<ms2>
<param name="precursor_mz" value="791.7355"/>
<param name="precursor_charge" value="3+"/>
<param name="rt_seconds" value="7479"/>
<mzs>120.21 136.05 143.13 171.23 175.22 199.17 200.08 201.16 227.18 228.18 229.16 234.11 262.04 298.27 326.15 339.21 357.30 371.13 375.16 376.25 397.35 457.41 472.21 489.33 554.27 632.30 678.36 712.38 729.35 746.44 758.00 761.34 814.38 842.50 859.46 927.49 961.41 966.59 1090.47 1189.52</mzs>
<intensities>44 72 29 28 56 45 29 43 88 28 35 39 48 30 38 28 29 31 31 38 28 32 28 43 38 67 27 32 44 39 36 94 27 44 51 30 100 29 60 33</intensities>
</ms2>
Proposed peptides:
* NFNLSGLLPEVVESIEEQAER [0.99]
Formula: C103H165N27O37
Calculated monoisotopic mass: 2372.1860 Da
Precursor error: -0.5 ppm
Explained intensity: 51%
Bonds covered: 12 of 20
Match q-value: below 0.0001
Precursor neutral mass: 2372.185 Da
Residues whose order the peaks leave open: N1-F2, S5-L7, P9-V11, S14-I15, E17-Q18, A19-E20
Peak assignments: 120.21 [imm(F)], 175.22 [y1], 234.11 [a2], 262.04 [b2], 357.30 [y3-H2O], 375.16 [y3], 376.25 [b3], 472.21 [b4-NH3], 489.33 [b4], 632.30 [y5], 746.44 [b7], 758.00 [y13(2+)], 761.34 [y6], 814.38 [y14(2+)], 859.46 [b8], 961.41 [y8], 1090.47 [y9], 1189.52 [y10]

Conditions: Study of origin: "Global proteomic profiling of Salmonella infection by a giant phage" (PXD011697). Sample organism: Salmonella phage SPN3US. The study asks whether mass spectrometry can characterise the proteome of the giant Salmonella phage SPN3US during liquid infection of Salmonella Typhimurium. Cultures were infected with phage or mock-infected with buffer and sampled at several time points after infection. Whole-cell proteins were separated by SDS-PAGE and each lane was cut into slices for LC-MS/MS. Recorded for this sample: material: cells; medium: M9CA medium with glucose. Peptides were produced with trypsin as the protease. The instrument in this experiment was Orbitrap Fusion Lumos. Fragments were measured at unit resolution, so match them within 0.5 m/z.